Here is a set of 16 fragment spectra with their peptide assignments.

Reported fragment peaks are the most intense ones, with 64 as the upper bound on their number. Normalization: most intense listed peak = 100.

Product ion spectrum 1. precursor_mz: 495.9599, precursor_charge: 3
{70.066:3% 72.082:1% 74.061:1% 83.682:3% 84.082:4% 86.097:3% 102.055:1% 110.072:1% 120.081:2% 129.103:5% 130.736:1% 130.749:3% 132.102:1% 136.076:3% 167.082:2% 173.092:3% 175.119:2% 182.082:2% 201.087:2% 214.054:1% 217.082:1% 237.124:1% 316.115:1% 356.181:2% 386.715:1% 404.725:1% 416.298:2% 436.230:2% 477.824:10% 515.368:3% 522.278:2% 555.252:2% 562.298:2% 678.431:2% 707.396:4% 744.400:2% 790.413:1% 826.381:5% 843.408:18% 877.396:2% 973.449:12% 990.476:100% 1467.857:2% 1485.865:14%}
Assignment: HRIDGKTYVIKR [90%]
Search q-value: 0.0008
Peak labels: y1 (175.12) | y3 (416.30) | y4 (515.37) | y5 (678.43) | b4 (522.28) | b6 (707.40) | b7 2+ (404.73) | prec (1485.87) | imm V (72.08) | imm T (74.06) | imm K-NH3 (84.08) | imm L/I (86.10) | imm H (110.07) | imm Y (136.08)

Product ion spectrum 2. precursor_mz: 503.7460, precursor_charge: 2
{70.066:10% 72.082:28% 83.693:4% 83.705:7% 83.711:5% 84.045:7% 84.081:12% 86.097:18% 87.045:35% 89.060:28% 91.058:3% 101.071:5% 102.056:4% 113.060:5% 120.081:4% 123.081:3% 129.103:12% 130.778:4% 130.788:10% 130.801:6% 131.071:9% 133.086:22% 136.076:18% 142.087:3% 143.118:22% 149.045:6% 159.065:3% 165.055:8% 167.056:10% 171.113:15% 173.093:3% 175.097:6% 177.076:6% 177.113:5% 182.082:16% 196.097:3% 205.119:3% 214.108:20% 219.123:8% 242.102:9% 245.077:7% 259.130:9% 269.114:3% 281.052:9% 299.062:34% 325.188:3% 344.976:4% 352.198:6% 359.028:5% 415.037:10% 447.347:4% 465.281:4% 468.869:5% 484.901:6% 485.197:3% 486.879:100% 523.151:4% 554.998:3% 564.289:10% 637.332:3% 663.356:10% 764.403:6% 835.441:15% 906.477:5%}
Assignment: ITHIGDTSY [90%]
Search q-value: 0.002
Peak labels: y1 (182.08) | y2 (269.11) | y4 (485.20) | b3 (352.20) | b4 (465.28) | b6 (637.33) | imm L/I (86.10) | imm Y (136.08)

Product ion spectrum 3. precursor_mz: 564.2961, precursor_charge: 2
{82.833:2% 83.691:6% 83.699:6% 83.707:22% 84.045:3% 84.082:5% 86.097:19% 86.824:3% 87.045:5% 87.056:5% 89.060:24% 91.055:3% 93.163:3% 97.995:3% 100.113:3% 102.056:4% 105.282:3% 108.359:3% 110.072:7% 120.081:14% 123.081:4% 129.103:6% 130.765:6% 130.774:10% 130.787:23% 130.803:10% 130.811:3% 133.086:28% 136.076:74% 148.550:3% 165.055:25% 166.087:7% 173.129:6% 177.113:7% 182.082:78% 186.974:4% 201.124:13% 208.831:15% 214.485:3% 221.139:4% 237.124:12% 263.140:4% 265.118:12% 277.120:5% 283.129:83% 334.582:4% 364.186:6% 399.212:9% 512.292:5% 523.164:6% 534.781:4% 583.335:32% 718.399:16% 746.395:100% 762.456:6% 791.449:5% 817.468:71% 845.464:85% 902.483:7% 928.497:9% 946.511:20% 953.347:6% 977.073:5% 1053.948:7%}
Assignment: NQRLAYVTY [99%]
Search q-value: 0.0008
Peak labels: y1 (182.08) | y2 (283.13) | b3 (399.21) | b4 (512.29) | b5 (583.34) | b6 (746.40) | b7 (845.46) | b8 (946.51) | y2-H2O (265.12) | y3-H2O (364.19) | b8-H2O (928.50) | a1 (87.06) | a6 (718.40) | a7 (817.47) | internal VT-CO (173.13) | internal VT (201.12) | internal YV (263.14) | imm Q-NH3 (84.05) | imm L/I (86.10) | imm Y (136.08)

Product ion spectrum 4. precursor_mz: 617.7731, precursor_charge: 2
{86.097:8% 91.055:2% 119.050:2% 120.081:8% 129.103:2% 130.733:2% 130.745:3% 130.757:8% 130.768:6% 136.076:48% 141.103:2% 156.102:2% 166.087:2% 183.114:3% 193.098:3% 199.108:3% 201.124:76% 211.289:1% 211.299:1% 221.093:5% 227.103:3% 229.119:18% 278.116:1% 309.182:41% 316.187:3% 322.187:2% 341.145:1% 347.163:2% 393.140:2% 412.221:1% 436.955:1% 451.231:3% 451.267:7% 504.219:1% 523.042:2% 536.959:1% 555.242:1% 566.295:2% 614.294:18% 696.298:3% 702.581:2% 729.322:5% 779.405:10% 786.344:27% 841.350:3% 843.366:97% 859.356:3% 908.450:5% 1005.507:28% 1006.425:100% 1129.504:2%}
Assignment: DIYGGDYERF [99%]
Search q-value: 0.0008
Peak labels: y1 (166.09) | y2 (322.19) | y3 (451.23) | y4 (614.29) | y5 (729.32) | y6 (786.34) | y7 (843.37) | y8 (1006.43) | b2 (229.12) | a2 (201.12) | internal YG-CO (193.10) | internal YG (221.09) | internal YGG (278.12) | internal YGGD (393.14) | imm L/I (86.10) | imm F (120.08) | imm Y (136.08)

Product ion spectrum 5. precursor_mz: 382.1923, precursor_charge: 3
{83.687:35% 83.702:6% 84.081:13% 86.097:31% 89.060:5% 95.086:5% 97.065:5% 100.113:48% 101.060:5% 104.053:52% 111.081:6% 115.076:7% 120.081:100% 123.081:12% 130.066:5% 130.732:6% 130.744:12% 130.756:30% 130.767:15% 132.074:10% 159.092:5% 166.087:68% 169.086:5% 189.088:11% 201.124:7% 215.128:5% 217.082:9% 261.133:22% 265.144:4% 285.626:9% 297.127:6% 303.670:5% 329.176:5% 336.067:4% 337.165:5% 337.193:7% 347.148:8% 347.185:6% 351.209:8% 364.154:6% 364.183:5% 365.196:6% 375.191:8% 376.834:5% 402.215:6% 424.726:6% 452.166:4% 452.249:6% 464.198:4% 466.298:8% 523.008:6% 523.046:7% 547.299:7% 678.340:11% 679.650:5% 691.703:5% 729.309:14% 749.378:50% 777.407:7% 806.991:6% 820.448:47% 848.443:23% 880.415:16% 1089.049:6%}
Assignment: KRFDMAVMF [99%]
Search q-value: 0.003
Peak labels: y1 (166.09) | y2 (297.13) | b4 (547.30) | b5 (678.34) | b6 (749.38) | b6 2+ (375.19) | b7 (848.44) | b7 2+ (424.73) | a7 (820.45) | imm K-NH3 (84.08) | imm M (104.05) | imm F (120.08)

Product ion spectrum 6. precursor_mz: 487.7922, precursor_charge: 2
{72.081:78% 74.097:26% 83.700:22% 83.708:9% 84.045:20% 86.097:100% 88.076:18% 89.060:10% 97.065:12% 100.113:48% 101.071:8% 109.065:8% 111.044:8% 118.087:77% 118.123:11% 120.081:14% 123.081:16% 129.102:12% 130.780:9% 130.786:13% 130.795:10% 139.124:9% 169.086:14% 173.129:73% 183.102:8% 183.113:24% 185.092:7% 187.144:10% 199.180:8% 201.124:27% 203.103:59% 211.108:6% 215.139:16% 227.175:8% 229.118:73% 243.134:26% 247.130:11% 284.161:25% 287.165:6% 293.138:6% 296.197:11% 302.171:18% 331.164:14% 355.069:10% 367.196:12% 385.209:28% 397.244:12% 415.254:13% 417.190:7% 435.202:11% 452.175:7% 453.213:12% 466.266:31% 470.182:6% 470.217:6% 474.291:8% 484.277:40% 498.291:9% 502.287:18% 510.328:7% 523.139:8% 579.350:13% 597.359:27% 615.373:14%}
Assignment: TVTTVILEV [98%]
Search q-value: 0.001
Peak labels: y1 (118.09) | y2 (247.13) | b2 (201.12) | b3 (302.17) | b5 (502.29) | b6 (615.37) | y2-H2O (229.12) | b2-H2O (183.11) | b3-H2O (284.16) | b4-H2O (385.21) | b5-H2O (484.28) | b6-H2O (597.36) | a2 (173.13) | a5 (474.29) | internal TT-H2O (185.09) | internal IL-CO (199.18) | internal TT (203.10) | internal LE-CO (215.14) | internal IL (227.18) | internal LE (243.13) | internal TTVI (415.25) | imm V (72.08) | imm E-H2O (84.05) | imm L/I (86.10)

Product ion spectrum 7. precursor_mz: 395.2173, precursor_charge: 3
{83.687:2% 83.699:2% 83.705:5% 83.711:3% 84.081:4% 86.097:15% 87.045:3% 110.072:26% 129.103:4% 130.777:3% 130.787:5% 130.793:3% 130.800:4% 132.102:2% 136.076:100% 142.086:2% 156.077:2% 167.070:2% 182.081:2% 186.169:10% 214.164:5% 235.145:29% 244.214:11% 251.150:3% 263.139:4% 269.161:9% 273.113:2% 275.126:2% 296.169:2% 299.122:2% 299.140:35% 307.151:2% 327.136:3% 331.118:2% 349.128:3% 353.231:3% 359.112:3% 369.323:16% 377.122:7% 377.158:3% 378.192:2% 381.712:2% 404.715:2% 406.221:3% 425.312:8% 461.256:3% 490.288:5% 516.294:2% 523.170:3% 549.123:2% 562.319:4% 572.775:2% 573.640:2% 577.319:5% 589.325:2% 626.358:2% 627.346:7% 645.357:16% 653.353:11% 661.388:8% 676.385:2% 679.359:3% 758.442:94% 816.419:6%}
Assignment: VYYPVRHHL [99%]
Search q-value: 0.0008
Peak labels: y1 (132.10) | y2 (269.16) | y3 (406.22) | y4 (562.32) | y5 (661.39) | y6 (758.44) | y7 2+ (461.26) | b2 (263.14) | y2-H2O (251.15) | a2 (235.15) | internal HH (275.13) | internal YY-CO (299.14) | internal YY (327.14) | internal PVR (353.23) | internal PVRH (490.29) | internal YPVR (516.29) | internal PVRHH (627.35) | imm L/I (86.10) | imm H (110.07) | imm Y (136.08)

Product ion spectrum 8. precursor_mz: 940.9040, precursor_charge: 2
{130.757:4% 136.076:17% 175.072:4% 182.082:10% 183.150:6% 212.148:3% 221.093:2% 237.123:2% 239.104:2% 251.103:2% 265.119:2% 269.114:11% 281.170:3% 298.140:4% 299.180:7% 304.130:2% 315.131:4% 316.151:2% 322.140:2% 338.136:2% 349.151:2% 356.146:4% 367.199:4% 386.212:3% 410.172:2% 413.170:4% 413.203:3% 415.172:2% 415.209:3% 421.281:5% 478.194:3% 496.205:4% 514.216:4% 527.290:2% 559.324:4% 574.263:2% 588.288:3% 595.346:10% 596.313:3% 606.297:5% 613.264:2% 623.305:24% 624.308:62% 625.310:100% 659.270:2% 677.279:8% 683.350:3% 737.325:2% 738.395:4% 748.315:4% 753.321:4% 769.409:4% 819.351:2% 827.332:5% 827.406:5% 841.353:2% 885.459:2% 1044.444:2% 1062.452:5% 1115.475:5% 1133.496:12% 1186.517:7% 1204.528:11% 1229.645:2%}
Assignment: YTYGQGTYGAAAYGTSSY [98%]
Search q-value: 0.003
Peak labels: y1 (182.08) | y2 (269.11) | y3 (356.15) | y5 (514.22) | y6 (677.28) | y7 (748.32) | y8 (819.35) | b2 (265.12) | b5 (613.26) | b10 (1062.45) | b11 (1133.50) | b12 (1204.53) | y2-H2O (251.10) | y3-H2O (338.14) | y5-H2O (496.21) | y6-H2O (659.27) | b3-H2O (410.17) | b7-H2O (753.32) | b10-H2O (1044.44) | b11-H2O (1115.48) | b12-H2O (1186.52) | a2 (237.12) | internal TYG-H2O (304.13) | internal TYG (322.14) | internal YGQ (349.15) | imm Y (136.08)

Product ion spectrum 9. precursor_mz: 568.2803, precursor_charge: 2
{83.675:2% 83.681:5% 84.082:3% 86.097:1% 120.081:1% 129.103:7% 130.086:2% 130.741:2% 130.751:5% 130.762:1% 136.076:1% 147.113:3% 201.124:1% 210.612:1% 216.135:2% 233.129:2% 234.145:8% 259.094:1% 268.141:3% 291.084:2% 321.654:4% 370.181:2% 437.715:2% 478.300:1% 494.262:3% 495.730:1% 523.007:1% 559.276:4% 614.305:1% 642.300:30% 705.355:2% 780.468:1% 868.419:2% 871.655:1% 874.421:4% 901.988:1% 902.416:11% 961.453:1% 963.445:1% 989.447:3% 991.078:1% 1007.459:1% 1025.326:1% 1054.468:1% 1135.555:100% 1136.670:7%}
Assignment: [Gln->pyro-Glu]-QRYPNPYSK [99%]
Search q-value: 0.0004
Peak labels: y1 (147.11) | y2 (234.15) | y4 (494.26) | y6 (705.36) | y7 (868.42) | b2 (268.14) | b5 (642.30) | b5 2+ (321.65) | b6 2+ (370.18) | b7 (902.42) | b8 (989.45) | y1-H2O (129.10) | y1-NH3 (130.09) | y2-H2O (216.14) | a5 (614.31) | a7 (874.42) | a8 (961.45) | prec-H2O 2+ (559.28) | prec (1135.56) | imm K-NH3 (84.08) | imm Y (136.08)

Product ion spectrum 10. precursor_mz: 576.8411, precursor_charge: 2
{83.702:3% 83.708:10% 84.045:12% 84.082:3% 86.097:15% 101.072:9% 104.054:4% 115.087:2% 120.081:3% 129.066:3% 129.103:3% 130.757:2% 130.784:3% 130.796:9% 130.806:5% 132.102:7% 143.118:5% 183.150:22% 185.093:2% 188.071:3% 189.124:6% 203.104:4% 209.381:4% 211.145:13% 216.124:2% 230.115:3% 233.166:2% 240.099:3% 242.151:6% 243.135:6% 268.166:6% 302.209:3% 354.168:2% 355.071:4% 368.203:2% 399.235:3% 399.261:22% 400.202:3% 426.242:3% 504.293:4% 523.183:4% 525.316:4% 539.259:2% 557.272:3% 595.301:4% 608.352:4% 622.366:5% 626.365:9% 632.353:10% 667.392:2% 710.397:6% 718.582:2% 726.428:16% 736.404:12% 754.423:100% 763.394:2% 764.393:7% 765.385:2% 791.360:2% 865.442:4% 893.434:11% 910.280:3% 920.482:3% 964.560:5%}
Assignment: SPRALTQPLGL [99%]
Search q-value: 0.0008
Peak labels: y1 (132.10) | y2 (189.12) | y3 (302.21) | y4 (399.26) | b2 (185.09) | b5 (525.32) | b6 (626.37) | b7 (754.42) | b8 2+ (426.24) | b9 (964.56) | b6-H2O (608.35) | a7 (726.43) | internal PL-CO (183.15) | internal PL (211.15) | internal TQ (230.12) | internal PLG (268.17) | internal PRALTQ (667.39) | imm Q-NH3 (84.05) | imm L/I (86.10) | imm Q (101.07)

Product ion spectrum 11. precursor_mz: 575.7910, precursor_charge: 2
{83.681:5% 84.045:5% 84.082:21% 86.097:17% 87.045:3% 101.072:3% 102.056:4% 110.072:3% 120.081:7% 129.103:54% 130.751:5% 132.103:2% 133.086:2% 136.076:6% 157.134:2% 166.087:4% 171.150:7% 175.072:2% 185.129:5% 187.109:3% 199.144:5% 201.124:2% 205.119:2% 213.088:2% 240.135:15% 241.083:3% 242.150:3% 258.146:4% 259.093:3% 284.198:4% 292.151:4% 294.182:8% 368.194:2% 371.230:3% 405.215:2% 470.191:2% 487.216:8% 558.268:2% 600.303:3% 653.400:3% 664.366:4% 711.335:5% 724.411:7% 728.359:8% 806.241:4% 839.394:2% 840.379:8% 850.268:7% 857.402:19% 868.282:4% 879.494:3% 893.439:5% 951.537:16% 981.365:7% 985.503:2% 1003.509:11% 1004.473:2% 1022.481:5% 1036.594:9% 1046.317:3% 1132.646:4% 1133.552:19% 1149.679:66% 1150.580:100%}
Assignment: KENDLQEKF [99%]
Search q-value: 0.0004
Peak labels: y1 (166.09) | y2 (294.18) | y5 (664.37) | y7 (893.44) | y8 (1022.48) | b2 (258.15) | b4 (487.22) | b5 (600.30) | b6 (728.36) | b7 (857.40) | b8 (985.50) | y3-H2O (405.22) | y8-H2O (1004.47) | b2-H2O (240.14) | b4-NH3 (470.19) | b6-NH3 (711.34) | b7-H2O (839.39) | b7-NH3 (840.38) | prec (1150.58) | imm E-H2O (84.05) | imm K-NH3 (84.08) | imm L/I (86.10) | imm Q (101.07) | imm E (102.06) | imm F (120.08)

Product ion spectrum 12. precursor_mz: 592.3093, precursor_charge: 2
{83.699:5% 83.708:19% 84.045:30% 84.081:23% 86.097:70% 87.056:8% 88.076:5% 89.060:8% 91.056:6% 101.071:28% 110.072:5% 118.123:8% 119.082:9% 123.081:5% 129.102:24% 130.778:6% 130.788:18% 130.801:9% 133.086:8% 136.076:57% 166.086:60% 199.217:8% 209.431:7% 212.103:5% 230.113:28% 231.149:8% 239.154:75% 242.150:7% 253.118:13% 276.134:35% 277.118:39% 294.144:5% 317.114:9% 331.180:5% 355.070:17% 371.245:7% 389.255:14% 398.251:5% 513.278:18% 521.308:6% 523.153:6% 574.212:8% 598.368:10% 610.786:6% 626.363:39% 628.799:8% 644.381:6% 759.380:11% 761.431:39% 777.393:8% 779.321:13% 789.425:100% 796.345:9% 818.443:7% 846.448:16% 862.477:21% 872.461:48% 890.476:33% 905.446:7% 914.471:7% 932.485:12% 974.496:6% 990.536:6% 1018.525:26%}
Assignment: IQRDLYTQF [99%]
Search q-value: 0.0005
Peak labels: y1 (166.09) | y2 (294.14) | b2 (242.15) | b3 (398.25) | b4 (513.28) | b5 (626.36) | b6 (789.43) | b7 (890.48) | b8 (1018.53) | y2-H2O (276.13) | y2-NH3 (277.12) | b7-H2O (872.46) | a5 (598.37) | a6 (761.43) | a7 (862.48) | a8 (990.54) | internal TQ-H2O (212.10) | internal TQ (230.11) | imm Q-NH3 (84.05) | imm L/I (86.10) | imm Q (101.07) | imm Y (136.08)

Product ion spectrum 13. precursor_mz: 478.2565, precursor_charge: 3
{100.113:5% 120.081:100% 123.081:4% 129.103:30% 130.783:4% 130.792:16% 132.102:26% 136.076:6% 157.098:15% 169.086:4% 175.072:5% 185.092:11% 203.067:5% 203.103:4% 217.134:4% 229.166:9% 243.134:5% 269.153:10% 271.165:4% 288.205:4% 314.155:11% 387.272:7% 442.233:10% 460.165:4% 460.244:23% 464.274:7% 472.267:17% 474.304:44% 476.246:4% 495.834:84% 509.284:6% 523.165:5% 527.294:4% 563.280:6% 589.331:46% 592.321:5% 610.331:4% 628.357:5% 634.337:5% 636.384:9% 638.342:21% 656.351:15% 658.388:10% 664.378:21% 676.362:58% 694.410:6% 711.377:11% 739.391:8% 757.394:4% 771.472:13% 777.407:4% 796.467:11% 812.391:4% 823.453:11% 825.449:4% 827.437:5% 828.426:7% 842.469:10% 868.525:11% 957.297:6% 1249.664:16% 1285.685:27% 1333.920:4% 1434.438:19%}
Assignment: TFQVLSTFMFVL [95%]
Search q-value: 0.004
Peak labels: y1 (132.10) | y4 (509.28) | y5 (656.35) | y6 (757.39) | b4 (476.25) | b5 (589.33) | b6 (676.36) | b7 (777.41) | y6-H2O (739.39) | imm F (120.08)

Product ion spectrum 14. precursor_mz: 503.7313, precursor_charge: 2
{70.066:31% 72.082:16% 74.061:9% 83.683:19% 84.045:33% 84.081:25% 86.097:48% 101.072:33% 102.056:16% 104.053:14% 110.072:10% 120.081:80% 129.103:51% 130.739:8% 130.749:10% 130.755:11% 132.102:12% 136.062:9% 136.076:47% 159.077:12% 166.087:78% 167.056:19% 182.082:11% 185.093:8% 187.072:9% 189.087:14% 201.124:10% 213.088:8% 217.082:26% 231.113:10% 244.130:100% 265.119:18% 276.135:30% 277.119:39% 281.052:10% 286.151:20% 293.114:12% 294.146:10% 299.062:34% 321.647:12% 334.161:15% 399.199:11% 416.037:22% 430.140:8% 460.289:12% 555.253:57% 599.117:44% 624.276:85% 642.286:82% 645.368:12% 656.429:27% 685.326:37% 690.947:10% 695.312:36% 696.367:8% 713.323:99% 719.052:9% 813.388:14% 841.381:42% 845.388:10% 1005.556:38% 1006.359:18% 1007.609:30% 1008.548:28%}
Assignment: REPGDSAQF [99%]
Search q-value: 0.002
Peak labels: y1 (166.09) | y2 (294.15) | b2 (286.15) | b5 (555.25) | b6 (642.29) | b6 2+ (321.65) | b7 (713.32) | b8 (841.38) | y2-H2O (276.14) | y2-NH3 (277.12) | b6-H2O (624.28) | b7-H2O (695.31) | a7 (685.33) | a8 (813.39) | imm P (70.07) | imm E-H2O (84.05) | imm Q (101.07) | imm E (102.06) | imm F (120.08)

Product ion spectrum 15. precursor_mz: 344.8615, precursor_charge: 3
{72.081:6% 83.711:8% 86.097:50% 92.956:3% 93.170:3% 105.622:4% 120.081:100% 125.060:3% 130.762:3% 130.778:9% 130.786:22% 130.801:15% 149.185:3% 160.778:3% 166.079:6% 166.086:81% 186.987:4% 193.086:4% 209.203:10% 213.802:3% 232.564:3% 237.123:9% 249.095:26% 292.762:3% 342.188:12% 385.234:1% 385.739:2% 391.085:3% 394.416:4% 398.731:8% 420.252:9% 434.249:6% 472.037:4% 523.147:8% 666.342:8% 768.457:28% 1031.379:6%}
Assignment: RQGRGQIAF [90%]
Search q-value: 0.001
Peak labels: y1 (166.09) | y2 (237.12) | b3 (342.19) | b7 2+ (398.73) | b8 2+ (434.25) | b6-NH3 (666.34) | imm L/I (86.10) | imm F (120.08)

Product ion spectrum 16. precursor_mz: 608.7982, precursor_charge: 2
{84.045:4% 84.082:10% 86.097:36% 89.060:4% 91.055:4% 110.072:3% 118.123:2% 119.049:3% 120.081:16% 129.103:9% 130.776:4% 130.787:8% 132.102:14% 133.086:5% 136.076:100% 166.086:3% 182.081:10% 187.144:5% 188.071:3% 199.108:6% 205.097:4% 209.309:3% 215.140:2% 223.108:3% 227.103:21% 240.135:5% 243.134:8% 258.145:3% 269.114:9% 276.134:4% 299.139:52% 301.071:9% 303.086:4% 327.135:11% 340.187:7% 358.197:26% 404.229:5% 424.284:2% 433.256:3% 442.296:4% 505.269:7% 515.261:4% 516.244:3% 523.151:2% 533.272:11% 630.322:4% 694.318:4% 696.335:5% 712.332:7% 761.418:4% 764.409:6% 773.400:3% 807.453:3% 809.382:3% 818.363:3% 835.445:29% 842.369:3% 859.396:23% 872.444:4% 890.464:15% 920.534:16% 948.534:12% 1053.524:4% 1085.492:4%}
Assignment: YYEKQFPEI [99%]
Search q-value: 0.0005
Peak labels: y1 (132.10) | y3 (358.20) | y4 (505.27) | y6 (761.42) | y7 (890.46) | y8 (1053.52) | b2 (327.14) | b5 (712.33) | b6 (859.40) | b8 (1085.49) | y2-H2O (243.13) | y3-H2O (340.19) | y7-H2O (872.44) | b5-H2O (694.32) | b6-NH3 (842.37) | a2 (299.14) | internal PE-CO (199.11) | internal PE (227.10) | internal EK-H2O (240.14) | internal EK (258.15) | internal QF (276.13) | internal KQF (404.23) | internal EKQF (533.27) | imm E-H2O (84.05) | imm K-NH3 (84.08) | imm L/I (86.10) | imm F (120.08) | imm Y (136.08)

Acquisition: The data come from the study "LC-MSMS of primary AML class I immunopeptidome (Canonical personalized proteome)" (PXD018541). Sample species: Homo sapiens. Digestion protocol: none (no protease). Instrument: Q Exactive HF.